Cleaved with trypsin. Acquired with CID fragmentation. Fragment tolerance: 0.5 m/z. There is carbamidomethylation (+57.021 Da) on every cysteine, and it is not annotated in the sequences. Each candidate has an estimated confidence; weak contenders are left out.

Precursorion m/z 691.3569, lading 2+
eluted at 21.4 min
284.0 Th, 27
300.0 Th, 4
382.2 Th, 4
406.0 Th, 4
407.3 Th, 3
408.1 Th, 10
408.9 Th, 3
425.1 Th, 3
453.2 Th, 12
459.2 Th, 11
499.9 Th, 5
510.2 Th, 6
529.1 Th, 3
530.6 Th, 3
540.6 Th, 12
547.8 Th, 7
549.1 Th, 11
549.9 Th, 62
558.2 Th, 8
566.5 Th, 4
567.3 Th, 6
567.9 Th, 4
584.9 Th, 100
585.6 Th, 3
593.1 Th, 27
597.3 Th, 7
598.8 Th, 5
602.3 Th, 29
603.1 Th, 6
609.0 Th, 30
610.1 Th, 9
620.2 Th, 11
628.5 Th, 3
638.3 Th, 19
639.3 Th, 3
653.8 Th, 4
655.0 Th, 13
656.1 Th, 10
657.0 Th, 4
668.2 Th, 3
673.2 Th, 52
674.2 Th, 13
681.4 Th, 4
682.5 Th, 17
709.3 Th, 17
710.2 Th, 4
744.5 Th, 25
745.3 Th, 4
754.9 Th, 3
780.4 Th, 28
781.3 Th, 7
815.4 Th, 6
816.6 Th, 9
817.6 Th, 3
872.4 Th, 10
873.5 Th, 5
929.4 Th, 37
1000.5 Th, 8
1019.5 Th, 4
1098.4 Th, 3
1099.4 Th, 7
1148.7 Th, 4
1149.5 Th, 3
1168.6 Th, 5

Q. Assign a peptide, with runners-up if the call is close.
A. AAAPAAGGAAAPAAESK, 0.99

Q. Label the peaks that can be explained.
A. y_14++ at 584.9, y_7 at 673.2, y_11 at 929.4, y_6 at 602.3, b_11 at 780.4, y_8 at 744.5, b_9 at 638.3, precursor-H2O++ at 682.5, b_10 at 709.3, y_7 iso1 at 674.2, b_6 at 453.2, b_9-H2O or y_15++ at 620.2, y_10 at 872.4, y_9++ at 408.1, y_12 at 1000.5, b_11 iso1 at 781.3, b_7 at 510.2, y_6 iso1 at 603.1, y_9 at 815.4, b_8 at 567.3, y_14 at 1168.6, y_10 iso1 at 873.5, b_15 at 1148.7, b_14 at 1019.5, b_5 at 382.2, y_8 iso1 at 745.3, b_10 iso1 at 710.2, b_9 iso1 at 639.3, b_15 iso1 at 1149.5

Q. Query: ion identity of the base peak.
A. The peak at m/z 584.9 is the ion y_14++, which here means the last 14 residues (PAAGGAAAPAAESK), charge 2+.

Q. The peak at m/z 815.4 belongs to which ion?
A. m/z 815.4 is due to y_9, that is, the last 9 residues (AAAPAAESK), charge 1+.

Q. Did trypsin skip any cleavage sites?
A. None present.